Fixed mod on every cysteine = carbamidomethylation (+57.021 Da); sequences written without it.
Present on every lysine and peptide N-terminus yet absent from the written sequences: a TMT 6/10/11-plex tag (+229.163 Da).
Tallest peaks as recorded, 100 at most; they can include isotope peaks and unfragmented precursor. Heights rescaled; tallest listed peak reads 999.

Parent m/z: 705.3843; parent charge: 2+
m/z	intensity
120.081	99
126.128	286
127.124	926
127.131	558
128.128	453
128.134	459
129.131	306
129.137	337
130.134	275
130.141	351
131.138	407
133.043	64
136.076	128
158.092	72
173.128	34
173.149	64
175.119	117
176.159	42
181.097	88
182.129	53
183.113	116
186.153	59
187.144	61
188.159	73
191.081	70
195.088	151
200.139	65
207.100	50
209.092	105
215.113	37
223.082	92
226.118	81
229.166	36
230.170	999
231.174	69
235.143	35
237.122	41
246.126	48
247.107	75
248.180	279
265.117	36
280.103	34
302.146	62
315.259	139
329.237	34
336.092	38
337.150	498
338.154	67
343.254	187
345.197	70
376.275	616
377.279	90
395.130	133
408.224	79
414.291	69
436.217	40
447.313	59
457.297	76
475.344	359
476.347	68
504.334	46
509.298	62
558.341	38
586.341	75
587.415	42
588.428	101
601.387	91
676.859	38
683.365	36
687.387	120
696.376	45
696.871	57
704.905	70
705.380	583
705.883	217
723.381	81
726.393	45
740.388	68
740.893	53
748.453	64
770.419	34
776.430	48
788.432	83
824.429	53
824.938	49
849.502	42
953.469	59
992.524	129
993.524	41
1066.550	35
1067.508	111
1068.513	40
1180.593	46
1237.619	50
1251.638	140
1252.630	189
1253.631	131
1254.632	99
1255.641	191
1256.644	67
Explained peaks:
- 175.119: y1
- 723.381: y7
- 953.469: y9
- 1067.508: y10
- 343.254: b1
- 457.297: b2
- 558.341: b3
- 687.387: b4
- 788.432: b5
- 992.524: b7
- 158.092: y1-17
- 215.113: y2-17
- 302.146: y3-17
- 770.419: b5-18
- 315.259: a1
- 696.376: p-18(2+)
- 696.871: p-17(2+)
- 705.380: p(2+)
- 120.081: imm. F
- 230.170: whole tag
- 126.128: reporter ion
- 127.124: reporter ion
- 127.131: reporter ion
- 128.128: reporter ion
- 128.134: reporter ion
- 129.131: reporter ion
- 129.137: reporter ion
- 130.134: reporter ion
- 130.141: reporter ion
- 131.138: reporter ion
- 231.174: whole tag M+1
- 705.883: p(2+) M+1
- 993.524: b7 M+1
- 1068.513: y10 M+1
ID: LNTETFGVSGR (prob. 0.99)
Mods: only the fixed ones | Molecular formula: C58[13C]4H101N16[15N]O20 | Theoretical neutral mass: 1408.7513 Da | Cleavages seen: 7 of 10 | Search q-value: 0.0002 | From protein: Protein LSM14 homolog B (LSM14B, Q9BX40) | Protein positions: 341-351 | Species: Homo sapiens | Precursor neutral mass: 1408.754 Da | Residues whose order the peaks leave open: F6-G7, V8-G10

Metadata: Species of origin: Homo sapiens. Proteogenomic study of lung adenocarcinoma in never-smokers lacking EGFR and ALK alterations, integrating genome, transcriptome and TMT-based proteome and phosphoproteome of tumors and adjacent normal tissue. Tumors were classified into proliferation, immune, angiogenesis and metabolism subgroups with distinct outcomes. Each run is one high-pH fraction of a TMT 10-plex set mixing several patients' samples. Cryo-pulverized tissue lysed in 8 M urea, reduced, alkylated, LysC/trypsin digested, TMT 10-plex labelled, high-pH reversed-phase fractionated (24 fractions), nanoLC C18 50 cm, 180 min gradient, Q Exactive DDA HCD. Experimental condition: material: lung tissue; clinical group: never-smoker lung adenocarcinoma without EGFR or ALK alteration; extract: tryptic peptides, high-pH reversed-phase fraction, global proteome; fraction: 1. Proteolysis was carried out with trypsin. Fragment spectra were generated by HCD and measured on Q Exactive.